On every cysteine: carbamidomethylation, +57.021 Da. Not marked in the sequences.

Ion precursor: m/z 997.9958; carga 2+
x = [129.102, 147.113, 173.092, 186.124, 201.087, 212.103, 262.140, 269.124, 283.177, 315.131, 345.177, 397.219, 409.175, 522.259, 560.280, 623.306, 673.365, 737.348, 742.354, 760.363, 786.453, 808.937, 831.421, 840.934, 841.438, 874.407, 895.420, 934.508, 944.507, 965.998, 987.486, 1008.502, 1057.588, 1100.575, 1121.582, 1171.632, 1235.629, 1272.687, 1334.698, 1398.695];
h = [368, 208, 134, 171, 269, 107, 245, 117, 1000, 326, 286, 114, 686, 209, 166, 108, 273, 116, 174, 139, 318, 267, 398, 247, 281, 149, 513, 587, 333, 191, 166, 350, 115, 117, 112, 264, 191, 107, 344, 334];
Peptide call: AENPGKYNILGTNTIM[+15.9949]DK
Estimated confidence: 99%
Other possibilities: none found
Formula: C85H139N23O30S
Monoisotopic mass: 1993.9779 Da
Assigned peaks: 147.113 = y1, 262.140 = y2, 409.175 = y3, 522.259 = y4, 623.306 = y5, 737.348 = y6, 895.420 = y8, 1008.502 = y9, 1121.582 = y10, 1235.629 = y11, 1398.695 = y12, 840.934 = y15^2, 201.087 = b2, 315.131 = b3, 760.363 = b7, 874.407 = b8, 987.486 = b9, 1100.575 = b10, 129.102 = y1-18, 345.177 = y3-64, 831.421 = y8-64, 944.507 = y9-64, 1057.588 = y10-64, 1171.632 = y11-64, 1334.698 = y12-64, 808.937 = y15-64^2, 742.354 = b7-18, 173.092 = a2, 965.998 = parent-64^2, 186.124 = int GK, 212.103 = int NP, 269.124 = int NPG, 283.177 = int PGK, 397.219 = int NPGK, 560.280 = int PGKYN, 673.365 = int PGKYNI, 841.438 = y15^2 isotope

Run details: The sample comes from Homo sapiens. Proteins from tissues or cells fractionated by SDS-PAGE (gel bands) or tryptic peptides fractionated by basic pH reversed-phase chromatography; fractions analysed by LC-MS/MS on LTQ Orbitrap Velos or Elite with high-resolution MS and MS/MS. Conditions of this sample: clinical group: histologically normal; time: fetal; material: gut; extract: basic reversed-phase peptide fractionation; method: basic reversed-phase fractionation, LTQ Orbitrap Elite; fraction: 23. Tandem mass spectra were obtained by HCD.